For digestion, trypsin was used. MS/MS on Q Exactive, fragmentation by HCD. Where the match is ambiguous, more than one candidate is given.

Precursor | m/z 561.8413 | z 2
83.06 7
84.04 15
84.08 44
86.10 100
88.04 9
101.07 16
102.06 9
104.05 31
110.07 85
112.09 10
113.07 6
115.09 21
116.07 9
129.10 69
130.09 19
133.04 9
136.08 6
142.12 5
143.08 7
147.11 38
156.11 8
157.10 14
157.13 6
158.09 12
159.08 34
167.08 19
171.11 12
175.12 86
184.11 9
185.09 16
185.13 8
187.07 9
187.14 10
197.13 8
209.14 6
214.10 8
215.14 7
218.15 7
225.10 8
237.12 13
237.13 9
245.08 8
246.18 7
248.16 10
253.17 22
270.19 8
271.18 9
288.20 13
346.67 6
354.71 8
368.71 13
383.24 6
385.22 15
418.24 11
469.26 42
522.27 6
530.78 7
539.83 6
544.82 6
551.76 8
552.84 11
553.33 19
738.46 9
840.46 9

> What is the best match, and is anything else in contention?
{"LRDHTLVLR": 0.98}

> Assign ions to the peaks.
86.10 imm. L/I, 88.04 imm. D, 110.07 imm. H, 112.09 imm. R-17, 158.09 y1-17, 175.12 y1, 253.17 b2-17, 270.19 b2, 271.18 y2-17, 288.20 y2, 368.71 b6(2+), 385.22 b3, 418.24 b7(2+), 552.84 parent-18(2+), 553.33 parent-17(2+), 738.46 y6

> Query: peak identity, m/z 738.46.
Ion: y6. m/z: 738.46. Corresponds to the last 6 residues (HTLVLR), charge 1+.

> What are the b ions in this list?
b2, b3, b6 and b7.